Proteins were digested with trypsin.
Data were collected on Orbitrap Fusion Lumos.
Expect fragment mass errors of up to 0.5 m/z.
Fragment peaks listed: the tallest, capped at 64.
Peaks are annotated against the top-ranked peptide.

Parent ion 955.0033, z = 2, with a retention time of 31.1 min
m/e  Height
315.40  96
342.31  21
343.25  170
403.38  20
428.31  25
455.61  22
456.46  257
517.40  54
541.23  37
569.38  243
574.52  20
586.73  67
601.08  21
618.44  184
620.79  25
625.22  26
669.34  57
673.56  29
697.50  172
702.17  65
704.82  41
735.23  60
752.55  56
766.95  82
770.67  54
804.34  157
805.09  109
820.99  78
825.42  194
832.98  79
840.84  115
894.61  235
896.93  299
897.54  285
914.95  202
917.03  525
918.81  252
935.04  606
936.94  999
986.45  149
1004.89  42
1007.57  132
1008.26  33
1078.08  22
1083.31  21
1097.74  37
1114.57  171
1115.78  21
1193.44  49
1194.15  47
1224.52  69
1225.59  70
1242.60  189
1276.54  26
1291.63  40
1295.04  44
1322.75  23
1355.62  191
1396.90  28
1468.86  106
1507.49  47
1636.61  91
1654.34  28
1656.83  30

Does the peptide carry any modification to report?
Yes. Modification entry: a TMT 6/10/11-plex tag on the N-terminus and phosphorylation on S6.

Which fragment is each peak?
mz,ion
403.38,y3
517.40,y4
618.44,y5
804.34,y7
917.03,y8
343.25,b1
456.46,b2
569.38,b3
697.50,b4
825.42,b5
1291.63,b9
986.45,y9-H3PO4
1114.57,y10-H3PO4
1242.60,y11-H3PO4
1322.75,y11-H2O
1355.62,y12-H3PO4
1468.86,y13-H3PO4
894.61,b6-H3PO4
1007.57,b7-H3PO4
315.40,a1
428.31,a2
669.34,a4

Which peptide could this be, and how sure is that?
[TMT6plex]-LLLQQS[Phospho]IGETNVER - very high

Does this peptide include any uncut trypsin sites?
No site was missed.

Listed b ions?
b1, b2, b3, b4, b5 and b9.